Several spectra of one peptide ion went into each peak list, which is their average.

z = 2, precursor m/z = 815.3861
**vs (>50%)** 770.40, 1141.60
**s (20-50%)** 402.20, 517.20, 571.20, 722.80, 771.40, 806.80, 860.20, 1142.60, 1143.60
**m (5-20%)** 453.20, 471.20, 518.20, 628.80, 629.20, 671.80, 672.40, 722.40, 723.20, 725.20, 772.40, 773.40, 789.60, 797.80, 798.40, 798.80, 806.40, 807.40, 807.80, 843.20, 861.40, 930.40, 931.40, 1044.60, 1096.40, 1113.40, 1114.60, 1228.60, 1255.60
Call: SVTSNPNC[Carbamidomethyl]PGVDLNR - confident, 99%
Theoretical neutral mass: 1628.7577 Da
Explained intensity: 64%
Fragment ions: {"770.40": "y7", "1141.60": "y10", "517.20": "y4", "771.40": "y7 isotope", "1142.60": "y10 isotope", "806.80": "p-H2O++", "402.20": "y3", "571.20": "y10++", "860.20": "b8", "671.80": "y12++", "518.20": "y4 isotope", "843.20": "b8-NH3", "930.40": "y8", "722.40": "y13++", "1113.40": "b11", "471.20": "b5-H2O", "1096.40": "b11-NH3", "1255.60": "y11", "1114.60": "b11 isotope", "1228.60": "b12"}

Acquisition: In terms of species, the sample is from Danio rerio. Fragmentation used: CID. Fragment m/z values are accurate only to about 0.5.